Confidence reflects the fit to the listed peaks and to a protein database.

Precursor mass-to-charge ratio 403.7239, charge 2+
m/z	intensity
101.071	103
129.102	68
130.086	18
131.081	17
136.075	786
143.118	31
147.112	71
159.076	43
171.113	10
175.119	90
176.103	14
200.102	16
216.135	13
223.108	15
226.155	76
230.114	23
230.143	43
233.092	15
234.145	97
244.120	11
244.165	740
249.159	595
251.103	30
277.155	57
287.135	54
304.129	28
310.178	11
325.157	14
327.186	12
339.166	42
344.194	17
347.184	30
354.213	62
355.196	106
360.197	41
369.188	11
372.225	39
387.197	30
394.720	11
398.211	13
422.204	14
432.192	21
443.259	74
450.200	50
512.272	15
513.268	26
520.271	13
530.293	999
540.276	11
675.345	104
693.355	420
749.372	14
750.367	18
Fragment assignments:
147.112 → y1
244.165 → y2
372.225 → y3
443.259 → y4
530.293 → y5
693.355 → y6
347.184 → y6^2+
277.155 → b2
129.102 → y1-H2O
130.086 → y1-NH3
226.155 → y2-H2O
354.213 → y3-H2O
355.196 → y3-NH3
513.268 → y5-NH3
675.345 → y6-H2O
249.159 → a2
394.720 → precursor-H2O^2+
131.081 → internal-SA-CO
159.076 → internal-SA
200.102 → internal-AQ
223.108 → internal-YS-CO
233.092 → internal-YS-H2O
251.103 → internal-YS
287.135 → internal-SAQ
450.200 → internal-YSAQ
101.071 → Q immonium
136.075 → Y immonium
Proposed peptides:
1. LYSAQPK	secure, 99%
Modified residues: none; Molecular formula: C37H59N9O11; Theoretical neutral mass: 805.4334 Da; Mass error: -0.2 ppm; Intensity explained: 88%; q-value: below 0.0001; From protein: Glycosyl hydrolase (Amuc_1120, B2UR61); Position in protein: 760-766; Species: Akkermansia muciniphila

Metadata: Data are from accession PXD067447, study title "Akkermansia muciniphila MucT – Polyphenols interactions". The sample originates from Akkermansia muciniphila ATCC BAA-835. Sample conditions: strain: MucT (ATCC BAA-835); material: cells; medium: basal medium; treatment: vehicle control; time: 21 h. Proteolytic enzyme: trypsin. The instrument was Orbitrap Exploris 480, and the fragmentation method was HCD.